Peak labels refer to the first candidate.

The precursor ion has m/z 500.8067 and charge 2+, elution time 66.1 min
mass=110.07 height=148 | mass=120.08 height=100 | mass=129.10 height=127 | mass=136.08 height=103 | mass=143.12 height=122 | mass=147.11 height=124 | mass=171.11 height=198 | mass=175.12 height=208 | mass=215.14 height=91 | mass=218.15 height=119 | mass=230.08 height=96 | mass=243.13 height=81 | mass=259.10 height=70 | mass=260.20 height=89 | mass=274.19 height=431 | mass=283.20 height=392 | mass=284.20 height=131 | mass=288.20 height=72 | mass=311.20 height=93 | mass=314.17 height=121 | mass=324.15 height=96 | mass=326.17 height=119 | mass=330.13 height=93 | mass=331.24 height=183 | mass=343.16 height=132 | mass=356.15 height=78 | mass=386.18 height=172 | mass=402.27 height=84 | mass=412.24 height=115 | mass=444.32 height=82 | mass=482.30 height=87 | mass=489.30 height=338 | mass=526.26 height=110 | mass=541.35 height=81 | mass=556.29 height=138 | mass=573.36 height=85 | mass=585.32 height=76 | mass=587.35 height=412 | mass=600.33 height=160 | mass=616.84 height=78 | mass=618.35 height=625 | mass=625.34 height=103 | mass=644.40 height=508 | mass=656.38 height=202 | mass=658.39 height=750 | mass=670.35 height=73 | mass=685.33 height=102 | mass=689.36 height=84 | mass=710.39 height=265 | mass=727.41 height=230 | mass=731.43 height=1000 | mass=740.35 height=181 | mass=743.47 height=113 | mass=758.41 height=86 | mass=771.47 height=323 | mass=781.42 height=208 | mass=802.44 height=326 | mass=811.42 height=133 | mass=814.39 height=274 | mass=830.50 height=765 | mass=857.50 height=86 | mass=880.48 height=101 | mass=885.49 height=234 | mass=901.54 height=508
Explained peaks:
* 147.11 = y1+ +K
* 260.20 = y2+ +L
* 489.30 = y4+ +TQ
* 618.35 = y5+ +E
* 731.43 = y6+ +L
* 830.50 = y7+ +V
* 901.54 = y8+ +A
* 171.11 = b2+ +VA
* 129.10 = y1-H2O+
* 600.33 = y5-H2O+
* 143.12 = a2+
* 284.20 = internal AVL
Best match: VAVLETQLK, probability 0.99
Molecular formula: C45H81N11O14
Monoisotopic mass: 999.5964 Da
Cleavages seen: 7 of 8
Observed mass: 999.599 Da

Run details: Species in the dataset: Homo sapiens and Toxoplasma gondii RH. Sample conditions: strain: RH AP2XII-1 mAID / AP2XI-2 mAID; material: infected human foreskin fibroblast cells; genotype: AP2XII-1 and AP2XI-2 conditional double knockdown (auxin-inducible degron); treatment: indole-3-acetic acid (AP2 depletion); time: 48 h; medium: DMEM with 10% fetal bovine serum. Protease for the digest: trypsin. Spectra from Q Exactive HF.